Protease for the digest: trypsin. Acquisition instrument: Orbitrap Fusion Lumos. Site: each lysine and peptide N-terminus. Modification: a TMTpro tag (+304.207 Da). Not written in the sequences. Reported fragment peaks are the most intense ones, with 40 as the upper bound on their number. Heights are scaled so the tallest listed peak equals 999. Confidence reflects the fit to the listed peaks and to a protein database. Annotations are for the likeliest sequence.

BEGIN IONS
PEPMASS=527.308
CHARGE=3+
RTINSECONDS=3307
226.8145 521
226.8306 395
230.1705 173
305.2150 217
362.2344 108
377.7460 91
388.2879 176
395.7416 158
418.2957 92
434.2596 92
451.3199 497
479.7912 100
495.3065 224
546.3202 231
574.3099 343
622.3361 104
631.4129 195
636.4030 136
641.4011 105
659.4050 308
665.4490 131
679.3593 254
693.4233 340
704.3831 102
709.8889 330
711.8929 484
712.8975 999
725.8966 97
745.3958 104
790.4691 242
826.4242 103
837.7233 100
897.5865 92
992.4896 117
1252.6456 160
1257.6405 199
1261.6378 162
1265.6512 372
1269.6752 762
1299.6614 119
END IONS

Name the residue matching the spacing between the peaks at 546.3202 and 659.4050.
The separation is 113.0848, consistent with leucine or isoleucine (L/I) at residue mass 113.0841.

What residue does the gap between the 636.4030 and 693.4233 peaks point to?
That is a gap of 57.0203, so it matches glycine (G) (residue mass 57.0215).

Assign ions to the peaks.
y1 +K = 451.3199, y3 +GQ = 636.4030, y4 +G = 693.4233, y5 +P = 790.4691, y5^2+ = 395.7416, b1 +G = 362.2344, b3 +PS = 546.3202, b4 +I = 659.4050, b4-H2O = 641.4011, a4 = 631.4129, tag ion = 305.2150

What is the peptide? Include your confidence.
- GPSIMPGGQK	0.99